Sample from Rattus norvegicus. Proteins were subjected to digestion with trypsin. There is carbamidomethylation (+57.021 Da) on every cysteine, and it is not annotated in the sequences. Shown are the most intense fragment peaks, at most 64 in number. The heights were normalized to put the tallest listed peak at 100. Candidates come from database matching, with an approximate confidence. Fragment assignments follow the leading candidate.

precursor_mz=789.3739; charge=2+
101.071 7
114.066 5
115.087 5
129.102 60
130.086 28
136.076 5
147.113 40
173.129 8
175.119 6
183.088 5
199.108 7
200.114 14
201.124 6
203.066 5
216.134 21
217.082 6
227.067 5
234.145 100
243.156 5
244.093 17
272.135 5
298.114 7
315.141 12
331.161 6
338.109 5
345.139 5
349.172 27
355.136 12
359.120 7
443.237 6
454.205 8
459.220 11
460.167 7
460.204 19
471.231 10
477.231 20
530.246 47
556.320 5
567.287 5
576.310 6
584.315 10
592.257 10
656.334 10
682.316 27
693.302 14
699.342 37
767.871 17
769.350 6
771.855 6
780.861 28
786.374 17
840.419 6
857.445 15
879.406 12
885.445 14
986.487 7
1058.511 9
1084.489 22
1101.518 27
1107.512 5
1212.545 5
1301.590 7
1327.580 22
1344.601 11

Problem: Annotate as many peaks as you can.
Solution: 147.113 (y1), 234.145 (y2), 349.172 (y3), 477.231 (y4), 592.257 (y5), 693.302 (y6), 879.406 (y8), 1107.512 (y10), 200.114 (b1), 315.141 (b2), 471.231 (b4), 584.315 (b5), 699.342 (b6), 786.374 (b7), 885.445 (b8), 986.487 (b9), 1101.518 (b10), 1344.601 (b12), 129.102 (y1-H2O), 130.086 (y1-NH3), 216.134 (y2-H2O), 331.161 (y3-H2O), 459.220 (y4-H2O), 460.204 (y4-NH3), 298.114 (b2-NH3), 355.136 (b3-NH3), 454.205 (b4-NH3), 567.287 (b5-NH3), 682.316 (b6-NH3), 769.350 (b7-NH3), 1084.489 (b10-NH3), 1212.545 (b11-NH3), 1327.580 (b12-NH3), 443.237 (a4), 556.320 (a5), 857.445 (a8), 780.861 (precursor-NH3 2+), 173.129 (int VT-CO), 201.124 (int VT), 203.066 (int DS), 217.082 (int TD), 244.093 (int DQ), 345.139 (int TDQ), 359.120 (int DQD), 460.167 (int TDQD), 101.071 (Imm-Q)

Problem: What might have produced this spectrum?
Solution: (carb)-RDGVLDSVTDQDSK (prob. 0.90)